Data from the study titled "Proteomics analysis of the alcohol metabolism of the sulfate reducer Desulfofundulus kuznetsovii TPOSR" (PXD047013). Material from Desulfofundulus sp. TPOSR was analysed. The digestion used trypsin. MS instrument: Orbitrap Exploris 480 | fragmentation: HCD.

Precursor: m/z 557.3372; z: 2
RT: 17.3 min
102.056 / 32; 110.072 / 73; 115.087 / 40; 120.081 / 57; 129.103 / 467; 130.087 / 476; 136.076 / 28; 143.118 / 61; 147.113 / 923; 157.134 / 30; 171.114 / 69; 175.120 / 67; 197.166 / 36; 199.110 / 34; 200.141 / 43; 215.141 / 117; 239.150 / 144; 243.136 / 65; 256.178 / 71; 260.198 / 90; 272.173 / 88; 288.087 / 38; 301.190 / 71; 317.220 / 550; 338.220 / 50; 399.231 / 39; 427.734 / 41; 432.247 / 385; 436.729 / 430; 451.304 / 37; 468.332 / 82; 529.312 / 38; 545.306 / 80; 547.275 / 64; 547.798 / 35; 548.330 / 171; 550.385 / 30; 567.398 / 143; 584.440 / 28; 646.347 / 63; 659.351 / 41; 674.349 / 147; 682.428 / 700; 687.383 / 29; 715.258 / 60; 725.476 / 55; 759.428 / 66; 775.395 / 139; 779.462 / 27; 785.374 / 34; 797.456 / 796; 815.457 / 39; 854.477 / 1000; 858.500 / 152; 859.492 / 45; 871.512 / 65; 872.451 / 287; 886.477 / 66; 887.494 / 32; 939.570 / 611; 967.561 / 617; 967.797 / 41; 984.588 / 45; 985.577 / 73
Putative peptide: VRVIVDDGIK, very high, 99%
Matched intensity: 74%
Backbone bonds with an ion: 8 of 9
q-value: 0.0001
Observed mass: 1112.660 Da
Residues the ladder does not order: V1-R2
Peak labels: 129.103: y1-H2O, 130.087: y1-NH3, 143.118: int GI-CO, 147.113: y1, 171.114: int GI, 239.150: b2-NH3, 256.178: b2, 260.198: y2, 317.220: y3, 338.220: b3-NH3, 399.231: b7(2+), 432.247: y4, 451.304: b4-NH3, 468.332: b4, 547.275: y5, 548.330: p-H2O(2+), 567.398: b5, 646.347: y6, 682.428: b6, 759.428: y7, 797.456: b7, 854.477: b8, 858.500: y8, 939.570: a9, 967.561: b9